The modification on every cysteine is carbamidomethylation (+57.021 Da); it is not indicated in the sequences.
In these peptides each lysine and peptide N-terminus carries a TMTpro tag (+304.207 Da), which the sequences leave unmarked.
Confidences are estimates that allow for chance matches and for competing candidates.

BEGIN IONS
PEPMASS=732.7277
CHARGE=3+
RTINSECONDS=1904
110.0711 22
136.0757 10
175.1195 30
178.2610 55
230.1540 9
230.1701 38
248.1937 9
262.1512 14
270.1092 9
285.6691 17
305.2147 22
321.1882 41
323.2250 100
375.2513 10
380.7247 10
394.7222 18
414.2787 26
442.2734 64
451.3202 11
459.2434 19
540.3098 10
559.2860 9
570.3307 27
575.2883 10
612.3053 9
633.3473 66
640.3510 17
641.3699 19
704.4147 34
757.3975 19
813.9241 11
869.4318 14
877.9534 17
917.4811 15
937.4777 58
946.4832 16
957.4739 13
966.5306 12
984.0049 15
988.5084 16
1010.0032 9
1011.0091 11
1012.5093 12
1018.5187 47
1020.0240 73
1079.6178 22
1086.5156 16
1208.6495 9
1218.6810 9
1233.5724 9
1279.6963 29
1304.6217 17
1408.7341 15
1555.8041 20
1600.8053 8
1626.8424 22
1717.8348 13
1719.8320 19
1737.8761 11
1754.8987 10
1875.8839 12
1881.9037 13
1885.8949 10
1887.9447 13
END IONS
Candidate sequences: no peptide assigned
Neutral mass: 2195.161 Da

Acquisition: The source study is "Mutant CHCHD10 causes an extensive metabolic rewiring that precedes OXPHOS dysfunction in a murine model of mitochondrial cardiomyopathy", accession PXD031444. Species of origin: Mus musculus. Recorded for this sample: material: heart. Digestion: trypsin. Precursors were fragmented using HCD; instrument: Orbitrap Fusion Lumos.